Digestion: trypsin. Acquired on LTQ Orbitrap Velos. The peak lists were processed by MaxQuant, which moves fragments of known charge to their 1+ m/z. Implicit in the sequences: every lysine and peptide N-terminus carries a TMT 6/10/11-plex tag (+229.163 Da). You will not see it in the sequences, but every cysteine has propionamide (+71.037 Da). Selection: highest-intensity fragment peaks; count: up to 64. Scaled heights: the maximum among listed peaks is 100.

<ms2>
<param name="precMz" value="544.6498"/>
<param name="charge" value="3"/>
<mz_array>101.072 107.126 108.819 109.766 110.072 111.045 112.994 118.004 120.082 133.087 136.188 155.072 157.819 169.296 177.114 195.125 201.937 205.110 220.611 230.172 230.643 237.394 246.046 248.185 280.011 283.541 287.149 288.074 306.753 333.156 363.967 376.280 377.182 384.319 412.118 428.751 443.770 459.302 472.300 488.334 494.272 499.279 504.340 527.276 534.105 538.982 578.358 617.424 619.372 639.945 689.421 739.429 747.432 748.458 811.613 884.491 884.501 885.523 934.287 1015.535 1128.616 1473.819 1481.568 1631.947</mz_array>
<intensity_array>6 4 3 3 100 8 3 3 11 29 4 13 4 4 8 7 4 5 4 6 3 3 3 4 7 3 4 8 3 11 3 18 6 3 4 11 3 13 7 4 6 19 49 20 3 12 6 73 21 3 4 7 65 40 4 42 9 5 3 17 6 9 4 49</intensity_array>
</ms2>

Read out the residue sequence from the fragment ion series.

The precursor is at m/z 544.6498, its charge is 3+, and its neutral mass is 1630.928 Da.

y ions, from the C-terminus, starting at water plus a proton (19.018):
y1 376.280: +357.262 = K(+229.16)
y2 504.340: +128.060 = Q
y3 617.424: +113.084 = L/I
y4 748.458: +131.034 = M
y5 885.523: +137.065 = H
The whole peptide (MH+) lies 746.41 above the last y ion, matching an unresolved gap

Series: b; read from: N-terminus; start: a proton (1.007):
b2 472.300: +471.293 = a gap that could be E + L/I, after taking off the terminal +229.16
b3 619.372: +147.072 = F
b4 747.432: +128.060 = Q
b5 884.491: +137.059 = H
b6 1015.535: +131.044 = M
b7 1128.616: +113.081 = L/I
Delta (MH+ - H2O - last b): 485.31 = a gap that could be K(+229.16) + Q

Together the steps give <gap 471.293>FQHMLQK, with each open stretch written as its mass. L is written for L/I.

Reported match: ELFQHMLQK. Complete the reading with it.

471.293 Da is [TMT6plex]-EL, whose residues add up to 471.290.
The peptide's calculated mass is 1630.927 Da.

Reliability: almost certain, 99%
Peak annotations: 101.07 [imm(Q)], 110.07 [imm(H)], 120.08 [imm(F)], 230.17 [intact tag], 376.28 [y(1)], 472.30 [b(2)], 504.34 [y(2)], 538.98 [prec-NH3 3+], 617.42 [y(3)], 619.37 [b(3)], 747.43 [b(4)], 748.46 [y(4)], 884.49 [b(5)], 885.52 [y(5)], 1015.54 [b(6)], 1128.62 [b(7)], 1631.95 [prec]